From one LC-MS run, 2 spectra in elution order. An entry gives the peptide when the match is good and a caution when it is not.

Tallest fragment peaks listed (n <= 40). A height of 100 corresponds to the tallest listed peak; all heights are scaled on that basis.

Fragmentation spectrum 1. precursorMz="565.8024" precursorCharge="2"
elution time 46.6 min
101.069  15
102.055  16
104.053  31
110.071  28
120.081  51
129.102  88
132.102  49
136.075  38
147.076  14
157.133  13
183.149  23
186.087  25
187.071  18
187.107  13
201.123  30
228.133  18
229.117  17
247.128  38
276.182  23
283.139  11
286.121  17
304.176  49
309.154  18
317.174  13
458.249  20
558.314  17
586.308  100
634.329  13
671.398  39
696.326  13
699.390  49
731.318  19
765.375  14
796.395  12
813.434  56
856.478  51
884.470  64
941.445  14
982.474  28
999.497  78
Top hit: RFPGQLNADL, 0.99
Interpreted peaks:
101.069  15 [?]
102.055  16 [?]
104.053  31 [?]
110.071  28 [?]
120.081  51 [Imm-F]
129.102  88 [?]
132.102  49 [y1]
136.075  38 [?]
147.076  14 [?]
157.133  13 [?]
183.149  23 [?]
186.087  25 [int. GQ]
187.071  18 [int. AD]
187.107  13 [?]
201.123  30 [?]
228.133  18 [int. LN]
229.117  17 [y2-18]
247.128  38 [y2]
276.182  23 [a2]
283.139  11 [int. PGQ]
286.121  17 [?]
304.176  49 [b2]
309.154  18 [?]
317.174  13 [?]
458.249  20 [b4]
558.314  17 [a5]
586.308  100 [b5]
634.329  13 [?]
671.398  39 [a6]
696.326  13 [?]
699.390  49 [b6]
731.318  19 [?]
765.375  14 [?]
796.395  12 [?]
813.434  56 [b7]
856.478  51 [a8]
884.470  64 [b8]
941.445  14 [?]
982.474  28 [b9-17]
999.497  78 [b9]

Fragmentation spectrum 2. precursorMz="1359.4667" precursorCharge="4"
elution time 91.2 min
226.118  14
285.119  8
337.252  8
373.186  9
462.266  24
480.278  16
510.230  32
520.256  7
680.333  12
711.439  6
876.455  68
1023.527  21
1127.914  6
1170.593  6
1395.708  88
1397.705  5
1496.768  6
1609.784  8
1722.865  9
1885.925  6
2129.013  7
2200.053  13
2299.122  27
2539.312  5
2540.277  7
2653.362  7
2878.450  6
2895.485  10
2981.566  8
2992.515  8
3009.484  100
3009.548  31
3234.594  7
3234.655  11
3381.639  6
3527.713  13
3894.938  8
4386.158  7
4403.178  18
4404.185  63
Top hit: unassigned

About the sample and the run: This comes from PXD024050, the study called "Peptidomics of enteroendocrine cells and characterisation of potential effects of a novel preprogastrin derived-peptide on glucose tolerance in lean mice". Organism: Mus musculus. FACS-sorted cells or tissue homogenised in 6 M guanidine HCl, 80% acetonitrile precipitation, HLB µElution SPE, reduction and alkylation; nano-flow LC-MS/MS on Q Exactive Plus, data-dependent acquisition, PEAKS identification. Undigested sample; no protease applied.